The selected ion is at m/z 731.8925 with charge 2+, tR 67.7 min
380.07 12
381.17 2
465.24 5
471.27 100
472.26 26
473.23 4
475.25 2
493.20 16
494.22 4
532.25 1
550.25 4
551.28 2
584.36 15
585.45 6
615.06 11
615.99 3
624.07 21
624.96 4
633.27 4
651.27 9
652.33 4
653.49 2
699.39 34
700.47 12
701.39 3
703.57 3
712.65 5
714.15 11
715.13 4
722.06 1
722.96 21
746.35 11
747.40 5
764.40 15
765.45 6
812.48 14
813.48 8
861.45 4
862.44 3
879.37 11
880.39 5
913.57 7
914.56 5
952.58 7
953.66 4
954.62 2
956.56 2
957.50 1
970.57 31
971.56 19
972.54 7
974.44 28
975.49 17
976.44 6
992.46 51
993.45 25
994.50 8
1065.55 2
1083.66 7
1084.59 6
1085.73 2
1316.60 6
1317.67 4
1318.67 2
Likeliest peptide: TDYLGTLDIPNLK
Assignment confidence: 0.99
Calculated mass: 1461.7715 Da
Precursor error: -0.7 ppm
Bond coverage: 9 of 12
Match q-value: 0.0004
Labelled peaks: 471.27 -> y4; 992.46 -> b9; 699.39 -> y6; 970.57 -> y9; 974.44 -> b9-H2O; 472.26 -> y4 M+1; 993.45 -> b9 M+1; 624.07 -> y11++; 722.96 -> precursor-H2O++; 971.56 -> y9 M+1; 975.49 -> b9-H2O M+1; 493.20 -> b4; 764.40 -> b7; 584.36 -> y5; 812.48 -> y7; 380.07 -> b3; 700.47 -> y6 M+1; 879.37 -> b8; 746.35 -> b7-H2O; 615.06 -> y11-H2O++; 651.27 -> b6; 813.48 -> y7 M+1; 1083.66 -> y10; 952.58 -> y9-H2O; 913.57 -> y8; 585.45 -> y5 M+1; 765.45 -> b7 M+1; 1084.59 -> y10 M+1; 1316.60 -> b12; 747.40 -> b7-H2O M+1; 914.56 -> y8 M+1; 465.24 -> a4; 880.39 -> b8 M+1; 1317.67 -> b12 M+1; 550.25 -> b5; 652.33 -> b6 M+1; 861.45 -> b8-H2O; 633.27 -> b6-H2O; 494.22 -> b4 M+1; 953.66 -> y9-H2O M+1; 862.44 -> b8-H2O M+1; 381.17 -> b3 M+1; 475.25 -> b4-H2O; 1065.55 -> y10-H2O; 551.28 -> b5 M+1; 532.25 -> b5-H2O

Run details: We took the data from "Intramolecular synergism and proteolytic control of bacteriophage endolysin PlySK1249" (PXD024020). Species in the dataset: Streptococcus agalactiae FSL S3-026 and Streptococcus dysgalactiae subsp. equisimilis SK1249. Proteins were subjected to digestion with trypsin. Low-resolution MS/MS; allow 0.5 m/z on fragment masses.